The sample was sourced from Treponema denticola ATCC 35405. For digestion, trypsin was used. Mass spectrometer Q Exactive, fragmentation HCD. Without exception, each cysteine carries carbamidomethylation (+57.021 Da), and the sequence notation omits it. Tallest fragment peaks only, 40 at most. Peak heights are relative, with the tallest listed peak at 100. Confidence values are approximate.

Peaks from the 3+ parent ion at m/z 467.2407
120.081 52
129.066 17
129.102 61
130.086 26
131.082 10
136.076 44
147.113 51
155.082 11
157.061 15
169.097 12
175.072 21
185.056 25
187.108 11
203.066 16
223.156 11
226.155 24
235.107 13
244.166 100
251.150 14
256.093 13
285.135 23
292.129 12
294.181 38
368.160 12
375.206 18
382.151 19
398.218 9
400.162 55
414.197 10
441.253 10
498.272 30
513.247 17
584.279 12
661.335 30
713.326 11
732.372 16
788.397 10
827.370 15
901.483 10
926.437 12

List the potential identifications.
{"VDFHLAENVMPK": "99%"}

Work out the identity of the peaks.
y2: 244.166
y1-H2O: 129.102
int(DFH): 400.162
imm. F: 120.081
y1: 147.113
y1-NH3: 130.086
y2-H2O: 226.155
y3: 375.206
int(DFHL): 513.247
b8: 926.437
a2: 187.108
int(AENV): 414.197
y7: 788.397
y8: 901.483
int(FHL): 398.218

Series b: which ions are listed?
b8.

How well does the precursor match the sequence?
Referenced to the computed m/z of 467.2395, the error is +2.6 ppm.